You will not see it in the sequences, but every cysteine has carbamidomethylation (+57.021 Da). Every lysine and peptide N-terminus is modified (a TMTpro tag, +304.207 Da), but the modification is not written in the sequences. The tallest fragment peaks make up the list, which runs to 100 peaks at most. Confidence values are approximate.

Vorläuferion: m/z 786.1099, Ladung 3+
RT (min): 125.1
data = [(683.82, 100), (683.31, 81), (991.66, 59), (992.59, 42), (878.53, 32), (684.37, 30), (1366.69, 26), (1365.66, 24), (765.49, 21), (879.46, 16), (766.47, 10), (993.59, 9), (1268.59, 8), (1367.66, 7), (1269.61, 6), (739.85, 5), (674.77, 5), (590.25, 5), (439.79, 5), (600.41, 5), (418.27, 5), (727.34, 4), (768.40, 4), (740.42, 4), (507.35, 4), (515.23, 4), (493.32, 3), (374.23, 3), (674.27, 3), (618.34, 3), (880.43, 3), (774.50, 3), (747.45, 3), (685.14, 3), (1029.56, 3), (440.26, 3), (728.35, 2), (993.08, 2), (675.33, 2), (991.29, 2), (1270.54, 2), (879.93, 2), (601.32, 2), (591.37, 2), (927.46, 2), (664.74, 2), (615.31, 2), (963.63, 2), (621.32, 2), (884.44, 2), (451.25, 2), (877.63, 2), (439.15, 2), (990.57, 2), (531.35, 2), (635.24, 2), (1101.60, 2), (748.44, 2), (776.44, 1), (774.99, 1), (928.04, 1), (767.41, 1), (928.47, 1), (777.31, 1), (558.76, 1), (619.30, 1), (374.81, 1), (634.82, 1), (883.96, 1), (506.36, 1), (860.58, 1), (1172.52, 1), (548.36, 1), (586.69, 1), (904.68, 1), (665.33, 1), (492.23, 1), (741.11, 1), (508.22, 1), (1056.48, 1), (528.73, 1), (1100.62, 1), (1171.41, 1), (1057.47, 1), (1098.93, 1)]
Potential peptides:
- IISFLLPPDESLHSLQSR, 99%
Formula: C101[13C]7H175N25[15N]2O31 | Monoisotopic mass: 2355.3123 Da | Intensity explained: 57% | Bonds covered: 8 of 17 | Taxon: Homo sapiens | Order not fixed by the main ion series: I2-S3, P8-L12, S14-R18
Peak identities: y5 590.25, y6 727.34, y11 1268.59, y12 1365.66, y12²⁺ 683.82, y13²⁺ 739.85, b1 418.27, b3 618.34, b4 765.49, b5 878.53, b6 991.66, b3-H2O 600.41, b4-H2O 747.45, a6 963.63, y5 isotope 591.37, b3-H2O isotope 601.32, b3 isotope 619.30, y6 isotope 728.35, b4-H2O isotope 748.44, b4 isotope 766.47, b5 isotope 879.46, b6 isotope 992.59, y11 isotope 1269.61

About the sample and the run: Sample: Homo sapiens. Conditions of this sample: strain: Ramos; material: cells; extract: streptavidin enrichment of probe-labelled proteins (protein-directed ABPP); method: TMT multiplex, MS3, Orbitrap; multiplexed conditions: DMSO or competitors FWG-1A, FWG-1B, FWG-2A, FWG-2B (50 µM, 3 h) followed by alkyne probes FWG-3A, FWG-3B, FWG-4A, FWG-4B (10 µM, 1 h); fraction: 10. The digest was prepared with trypsin. The technique used to fragment the peptides was CID. Fragments were measured at unit resolution, so match them within 0.5 m/z.